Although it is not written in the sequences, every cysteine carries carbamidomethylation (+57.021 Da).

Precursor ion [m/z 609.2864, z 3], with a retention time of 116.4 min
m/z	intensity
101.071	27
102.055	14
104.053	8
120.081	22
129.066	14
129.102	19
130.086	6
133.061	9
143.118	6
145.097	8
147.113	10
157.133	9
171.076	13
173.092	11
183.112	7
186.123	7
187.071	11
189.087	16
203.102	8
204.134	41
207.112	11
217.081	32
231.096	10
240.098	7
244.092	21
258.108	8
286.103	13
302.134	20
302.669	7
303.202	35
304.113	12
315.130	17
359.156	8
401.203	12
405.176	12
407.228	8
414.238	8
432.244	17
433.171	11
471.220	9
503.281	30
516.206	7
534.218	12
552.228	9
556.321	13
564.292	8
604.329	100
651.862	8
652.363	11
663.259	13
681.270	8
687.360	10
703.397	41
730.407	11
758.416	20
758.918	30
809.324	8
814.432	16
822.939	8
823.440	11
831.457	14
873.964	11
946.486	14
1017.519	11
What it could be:
#1 TDSFTEQADQVTAEVGK, probability 99%
Modifications: none
Molecular formula: C76H120N20O32
Calculated mass: 1824.8378 Da
Protein match: Dihydropteridine reductase (QDPR, P09417)
Taxon: Homo sapiens
Observed mass: 1824.837 Da
Order not fixed by the main ion series: T1-D2, F4-T5
Fragment matches: y6 at 604.329 | y2 at 204.134 | y7 at 703.397 | y3 at 303.202 | b2 at 217.081 | y5 at 503.281 | Imm-Q at 101.071 | Imm-F at 120.081 | int(DQ) at 244.092 | int(TAE) at 302.134 | y1-H2O at 129.102 | y4 at 432.244 | int(QAD) at 315.130 | y8-NH3 at 814.432 | a2 at 189.087 | y8 at 831.457 | Imm-E at 102.055 | y9 at 946.486 | b6-H2O at 663.259 | b3-H2O at 286.103 | b3 at 304.113 | b5-H2O at 534.218 | int(VTAE) at 401.203 | int(AD) at 187.071 | int(TA) at 173.092 | b4-H2O at 433.171 | y10 at 1017.519 | int(TE) at 231.096 | y1 at 147.113 | b5 at 552.228 | int(TE-CO) at 203.102 | b6 at 681.270 | int(TA-CO) at 145.097 | b7 at 809.324 | y8-H2O^2 at 407.228 | int(TEQ) at 359.156 | y4-H2O at 414.238 | y11-H2O^2 at 564.292 | int(EQ) at 258.108 | int(EQ-H2O) at 240.098 | y2-H2O at 186.123 | y6^2 at 302.669 | y1-NH3 at 130.086

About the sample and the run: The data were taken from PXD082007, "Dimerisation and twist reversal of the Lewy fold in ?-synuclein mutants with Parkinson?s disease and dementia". Organism: Homo sapiens. Digested with trypsin. Fragmented using HCD.